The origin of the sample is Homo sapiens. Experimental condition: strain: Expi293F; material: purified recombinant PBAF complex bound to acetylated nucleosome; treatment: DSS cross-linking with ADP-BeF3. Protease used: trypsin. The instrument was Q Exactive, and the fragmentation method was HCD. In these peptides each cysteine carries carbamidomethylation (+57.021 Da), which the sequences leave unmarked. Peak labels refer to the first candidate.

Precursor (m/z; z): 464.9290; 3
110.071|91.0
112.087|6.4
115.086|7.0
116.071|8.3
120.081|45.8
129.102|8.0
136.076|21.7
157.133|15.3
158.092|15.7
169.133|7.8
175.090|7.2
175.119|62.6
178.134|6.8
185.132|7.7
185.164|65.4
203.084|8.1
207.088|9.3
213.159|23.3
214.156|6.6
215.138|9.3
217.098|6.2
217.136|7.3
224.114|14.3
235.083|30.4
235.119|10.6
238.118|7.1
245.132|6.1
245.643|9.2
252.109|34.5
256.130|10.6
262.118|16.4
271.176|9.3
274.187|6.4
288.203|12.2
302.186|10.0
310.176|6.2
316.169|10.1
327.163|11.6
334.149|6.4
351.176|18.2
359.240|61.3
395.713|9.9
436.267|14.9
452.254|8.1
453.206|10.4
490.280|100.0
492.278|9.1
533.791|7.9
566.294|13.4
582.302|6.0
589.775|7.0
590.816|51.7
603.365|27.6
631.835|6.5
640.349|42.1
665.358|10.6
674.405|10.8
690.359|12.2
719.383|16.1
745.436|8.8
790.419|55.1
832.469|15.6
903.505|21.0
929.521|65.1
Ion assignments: {"y1+": 175.119, "y2+": 288.203, "y3+": 359.240, "y4+": 490.280, "y4++": 245.643, "y5+": 603.365, "y5++": 302.186, "y6+": 674.405, "y7+": 745.436, "y8+": 832.469, "y9+": 929.521, "y10++": 533.791, "y11++": 590.816, "y12++": 640.349, "b2+": 213.159, "b7+": 719.383, "b8+": 790.419, "b8++": 395.713, "b9+": 903.505, "b9++": 452.254, "y1-NH3+": 158.092, "y2-NH3+": 271.176, "y11-NH3++": 582.302, "y12-NH3++": 631.835, "b3-NH3+": 310.176, "a2+": 185.164, "int. MA-CO": 175.090, "int. MA": 203.084, "int. LM-CO": 217.136, "int. NH-CO": 224.114, "int. HP": 235.119, "int. PSA-H2O": 238.118, "int. LM": 245.132, "int. NH": 252.109, "int. PSA": 256.130, "int. ALM": 316.169, "int. PSAA": 327.163, "int. VNH": 351.176, "Imm-H": 110.071, "Imm-R-NH3": 112.087}
Top candidate: IVNHPSAALMALR (0.99)
Formula: C61H105N19O16S
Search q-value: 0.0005
Precursor neutral mass: 1391.765 Da